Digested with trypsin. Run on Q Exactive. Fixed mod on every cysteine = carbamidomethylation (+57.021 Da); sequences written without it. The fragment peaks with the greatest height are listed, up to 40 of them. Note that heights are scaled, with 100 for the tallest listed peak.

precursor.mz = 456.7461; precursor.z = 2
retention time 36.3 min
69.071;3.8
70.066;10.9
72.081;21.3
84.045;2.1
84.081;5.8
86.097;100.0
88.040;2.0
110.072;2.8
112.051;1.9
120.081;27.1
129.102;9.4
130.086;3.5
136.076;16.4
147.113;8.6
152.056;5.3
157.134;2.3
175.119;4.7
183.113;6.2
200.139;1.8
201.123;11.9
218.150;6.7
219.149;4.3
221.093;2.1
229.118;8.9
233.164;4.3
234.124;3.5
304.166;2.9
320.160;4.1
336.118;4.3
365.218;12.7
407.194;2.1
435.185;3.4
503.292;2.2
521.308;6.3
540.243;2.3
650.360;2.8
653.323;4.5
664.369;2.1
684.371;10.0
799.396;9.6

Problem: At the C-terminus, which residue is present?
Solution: Lysine (K).

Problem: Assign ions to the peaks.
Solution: y1 = 147.113, y2 = 218.150, y3 = 365.218, y5 = 521.308, y6 = 684.371, y7 = 799.396, b2 = 229.118, y1-18 = 129.102, y1-17 = 130.086, y2-18 = 200.139, a2 = 201.123, internal YG = 221.093, internal GVF = 304.166, internal YGV = 320.160, internal DYG = 336.118, internal DYGV = 435.185, V immonium = 72.081, K-17 immonium = 84.081, L/I immonium = 86.097, D immonium = 88.040, F immonium = 120.081, Y immonium = 136.076

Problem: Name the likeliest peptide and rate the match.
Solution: IDYGVFAK (confidence 99%)